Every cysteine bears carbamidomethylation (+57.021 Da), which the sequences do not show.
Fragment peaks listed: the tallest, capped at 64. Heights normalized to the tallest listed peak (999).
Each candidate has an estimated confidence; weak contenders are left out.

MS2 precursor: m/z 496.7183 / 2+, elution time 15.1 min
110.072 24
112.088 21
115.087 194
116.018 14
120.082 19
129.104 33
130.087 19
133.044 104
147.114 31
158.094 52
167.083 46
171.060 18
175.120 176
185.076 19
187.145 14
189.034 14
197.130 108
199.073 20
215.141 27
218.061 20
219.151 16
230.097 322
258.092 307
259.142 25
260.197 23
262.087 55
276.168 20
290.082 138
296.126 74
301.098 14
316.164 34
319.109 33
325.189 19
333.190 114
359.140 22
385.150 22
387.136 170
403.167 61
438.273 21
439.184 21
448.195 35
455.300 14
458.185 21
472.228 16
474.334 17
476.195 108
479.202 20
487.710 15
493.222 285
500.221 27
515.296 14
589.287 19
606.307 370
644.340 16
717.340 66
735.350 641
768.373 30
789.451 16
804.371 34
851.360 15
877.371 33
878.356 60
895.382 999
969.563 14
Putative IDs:
1. PCEICGTR (confidence 0.99)
Modifications: only the fixed ones | Molecular formula: C38H65N13O14S2 | Monoisotopic mass: 991.4215 Da | Backbone bonds with an ion: 7 of 7 | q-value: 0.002 | Source protein: B-cell lymphoma 6 protein (BCL6, P41182) | Position in protein: 631-638 | Organism: Homo sapiens | Precursor neutral mass: 991.422 Da | Order taken from the database: none
Identified fragments: 112.088 -> imm(R-NH3) | 133.044 -> imm(C(cam)) | 158.094 -> y1-NH3 | 175.120 -> y1 | 218.061 -> internal CG | 230.097 -> a2 | 258.092 -> b2 | 259.142 -> y2-NH3 | 262.087 -> internal CE-CO | 276.168 -> y2 | 290.082 -> internal CE | 301.098 -> internal CGT-H2O | 316.164 -> y3-NH3 | 319.109 -> internal CGT | 333.190 -> y3 | 359.140 -> a3 | 387.136 -> b3 | 403.167 -> internal CEI | 439.184 -> y7-H2O^2 | 448.195 -> y7^2 | 472.228 -> a4 | 476.195 -> y4-NH3 | 493.222 -> y4 | 500.221 -> b4 | 606.307 -> y5 | 717.340 -> y6-H2O | 735.350 -> y6 | 877.371 -> y7-H2O | 878.356 -> y7-NH3 | 895.382 -> y7

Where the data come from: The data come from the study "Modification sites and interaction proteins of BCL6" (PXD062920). Sample from Homo sapiens. The study maps post-translational modification sites of the transcriptional repressor BCL6 and identifies its interacting proteins. BCL6 immunocomplexes were separated by gel, and the BCL6 band was excised and analysed by mass spectrometry. Sample conditions: material: BCL6 immunocomplex gel band; extract: BCL6 immunoprecipitation, in-gel trypsin digest; treatment: bait: BCL6. Digestion enzyme: trypsin. Note that the data were acquired on Orbitrap Fusion Lumos with HCD fragmentation.